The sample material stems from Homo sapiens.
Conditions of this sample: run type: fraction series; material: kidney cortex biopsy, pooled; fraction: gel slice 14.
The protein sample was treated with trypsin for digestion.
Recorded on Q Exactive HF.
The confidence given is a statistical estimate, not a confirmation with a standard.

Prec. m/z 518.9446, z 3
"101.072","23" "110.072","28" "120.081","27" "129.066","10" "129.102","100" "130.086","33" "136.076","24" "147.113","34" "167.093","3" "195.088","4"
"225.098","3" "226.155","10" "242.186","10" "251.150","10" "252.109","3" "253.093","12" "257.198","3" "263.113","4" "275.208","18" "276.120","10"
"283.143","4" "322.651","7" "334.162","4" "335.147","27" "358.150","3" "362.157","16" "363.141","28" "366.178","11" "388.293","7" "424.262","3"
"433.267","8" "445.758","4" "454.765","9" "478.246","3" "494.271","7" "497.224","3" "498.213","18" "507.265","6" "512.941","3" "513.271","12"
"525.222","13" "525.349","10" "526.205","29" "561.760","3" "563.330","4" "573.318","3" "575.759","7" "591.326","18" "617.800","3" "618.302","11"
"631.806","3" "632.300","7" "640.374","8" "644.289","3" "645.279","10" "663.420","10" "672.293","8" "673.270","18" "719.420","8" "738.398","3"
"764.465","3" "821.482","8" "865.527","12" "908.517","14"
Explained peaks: 147.11: y(1), 275.21: y(2), 388.29: y(3), 525.35: y(4), 640.37: y(5), 865.53: y(7), 433.27: y(7)²⁺, 129.10: y(1)-H2O, 130.09: y(1)-NH3, 257.20: y(2)-H2O, 424.26: y(7)-H2O²⁺, 225.10: b(3)-H2O, 362.16: b(4)-H2O, 363.14: b(4)-NH3, 525.22: b(5)-H2O, 526.21: b(5)-NH3, 263.11: b(5)-H2O²⁺, 672.29: b(6)-H2O, 673.27: b(6)-NH3, 575.76: b(10)-NH3²⁺, 631.81: b(11)-H2O²⁺, 632.30: b(11)-NH3²⁺, 101.07: a(1), 512.94: precursor-H2O³⁺, 513.27: precursor-NH3³⁺, 167.09: int. GH-CO, 195.09: int. GH, 226.16: int. PK, 242.19: int. LK, 251.15: int. HL, 252.11: int. GGH, 253.09: int. DH, 358.15: int. GHY, 366.18: int. DHL, 494.27: int. KDHL, 591.33: int. PKDHL, 719.42: int. PKDHLK, 110.07: immonium H, 120.08: immonium F, 136.08: immonium Y
Best candidate: QGGHYFPKDHLKK (confidence 99%)
Chemical formula: C72H107N21O18
Precursor mass error: +1.1 ppm
Backbone bonds with an ion: 6 of 12
Residues the ladder does not order: Q1-F6, P7-K8